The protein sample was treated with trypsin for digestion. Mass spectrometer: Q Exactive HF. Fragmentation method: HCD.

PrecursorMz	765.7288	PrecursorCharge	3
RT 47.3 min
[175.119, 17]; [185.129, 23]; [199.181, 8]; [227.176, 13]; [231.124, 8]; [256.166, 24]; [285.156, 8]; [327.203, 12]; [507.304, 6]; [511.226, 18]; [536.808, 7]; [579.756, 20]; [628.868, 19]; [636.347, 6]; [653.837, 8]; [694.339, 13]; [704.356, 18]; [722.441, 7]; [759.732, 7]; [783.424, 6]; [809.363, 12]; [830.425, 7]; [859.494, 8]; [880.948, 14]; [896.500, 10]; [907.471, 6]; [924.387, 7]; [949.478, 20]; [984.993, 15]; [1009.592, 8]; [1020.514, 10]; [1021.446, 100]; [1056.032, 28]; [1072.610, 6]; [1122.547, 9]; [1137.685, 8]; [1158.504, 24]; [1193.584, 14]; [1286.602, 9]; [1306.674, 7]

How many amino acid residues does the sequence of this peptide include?
Number of residues: 20.

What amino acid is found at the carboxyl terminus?
Arginine [R].

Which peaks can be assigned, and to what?
y1 +R 175.119, y5 694.339, y6 +D 809.363, y7 +D 924.387, y8 +P 1021.446, y8++ 511.226, y9 +H 1158.504, y9++ 579.756, y10 +K 1286.602, y13++ +FLL 830.425, y14++ +T 880.948, y15++ +H 949.478, y16++ +A 984.993, y17++ +A 1020.514, y18++ +A 1056.032, y18+++ 704.356, b2 +AI 185.129, b3 +A 256.166, b4 +A 327.203, b7 +AHT 636.347, b9 +FL 896.500, b10 +L 1009.592, b11 +K 1137.685, b12-H2O++ 628.868, precursor-H2O+++ 759.732, int. LL-CO 199.181, int. LL 227.176

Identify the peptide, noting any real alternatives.
AIAAAHTFLLKHPDDEMMKR
How sure: firm, 99%